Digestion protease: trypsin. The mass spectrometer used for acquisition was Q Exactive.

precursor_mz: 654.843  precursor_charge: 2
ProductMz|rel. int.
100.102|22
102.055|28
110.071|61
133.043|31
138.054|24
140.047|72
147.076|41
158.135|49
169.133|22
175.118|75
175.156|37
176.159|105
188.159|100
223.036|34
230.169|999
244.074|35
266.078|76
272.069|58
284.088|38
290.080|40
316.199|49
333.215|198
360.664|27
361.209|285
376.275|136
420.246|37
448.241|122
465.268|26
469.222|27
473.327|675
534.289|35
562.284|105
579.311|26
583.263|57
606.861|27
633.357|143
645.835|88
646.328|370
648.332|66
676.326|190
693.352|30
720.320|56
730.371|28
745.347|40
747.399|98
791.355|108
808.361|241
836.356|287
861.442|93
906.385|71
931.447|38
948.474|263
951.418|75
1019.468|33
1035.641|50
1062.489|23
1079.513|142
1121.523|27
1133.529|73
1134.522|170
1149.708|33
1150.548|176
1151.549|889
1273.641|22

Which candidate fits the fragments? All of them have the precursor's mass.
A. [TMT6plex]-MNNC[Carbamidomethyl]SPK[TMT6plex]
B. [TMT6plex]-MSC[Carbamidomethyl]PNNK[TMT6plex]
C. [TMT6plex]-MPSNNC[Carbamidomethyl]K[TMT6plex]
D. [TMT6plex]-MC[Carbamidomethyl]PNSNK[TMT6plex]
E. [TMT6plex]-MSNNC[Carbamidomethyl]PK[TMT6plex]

E, sequence [TMT6plex]-MSNNC[Carbamidomethyl]PK[TMT6plex]. The b and y ions that match come to 5 for A, 5 for B, 3 for C, 3 for D and 11 for E.

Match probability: 99%
Annotated peaks: intact tag 230.169, y2 473.327, p-NH3++ 646.328, b5 836.356, b1 361.209, y6 948.474, a5 808.361, a1 333.215, b4 676.326, y3 633.357, y1 376.275, b2 448.241, b3 562.284, y4 747.399, y5 861.442, p-H2O++ 645.835, a4 648.332, y6-NH3 931.447, a2 420.246, a3 534.289, immonium C(cam) 133.043, y4-NH3 730.371